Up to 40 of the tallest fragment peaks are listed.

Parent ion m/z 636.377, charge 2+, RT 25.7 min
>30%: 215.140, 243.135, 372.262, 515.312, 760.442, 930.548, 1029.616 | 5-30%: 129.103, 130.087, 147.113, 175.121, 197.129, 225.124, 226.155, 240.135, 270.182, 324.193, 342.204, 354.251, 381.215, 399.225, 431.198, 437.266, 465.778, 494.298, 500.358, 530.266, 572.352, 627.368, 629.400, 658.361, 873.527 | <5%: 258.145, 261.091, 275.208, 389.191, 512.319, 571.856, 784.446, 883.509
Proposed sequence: EIVGLMEKPKK [firm, 99%]
Modified residues: none; Monoisotopic mass: 1270.7319 Da; Intensity explained: 93%; Cleavages seen: 10 of 10; Protein: Elongation factor Tu (tuf, A0A1M6M036); Residues: 249-259; Cleavage: one end was not made by the enzyme; Order not shown by the fragments: none
Identified fragments: 129.103 y1-H2O; 130.087 y1-NH3; 147.113 y1; 215.140 a2; 225.124 b2-H2O; 226.155 internal KP; 240.135 internal EK-H2O; 243.135 b2; 258.145 internal EK; 261.091 internal ME; 270.182 internal IVG; 275.208 y2; 324.193 b3-H2O; 342.204 b3; 354.251 y3-H2O; 372.262 y3; 381.215 b4-H2O; 399.225 b4; 431.198 internal GLME; 437.266 y7++; 465.778 y8++; 494.298 b5-H2O; 500.358 y4; 515.312 y9++; 571.856 y10++; 627.368 precursor-H2O++; 629.400 y5; 760.442 y6; 873.527 y7; 930.548 y8; 1029.616 y9

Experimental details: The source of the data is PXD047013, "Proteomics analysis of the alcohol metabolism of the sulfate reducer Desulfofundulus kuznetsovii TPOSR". The sample originates from Desulfofundulus sp. TPOSR. Sample details: strain: TPOSR (DSM 110707); genome: GCF_011393055.1; material: cells; treatment: lactate (20 mM) as electron donor; time: mid-exponential phase. Digestion was done with trypsin. Precursors were fragmented using HCD; instrument: Orbitrap Exploris 480.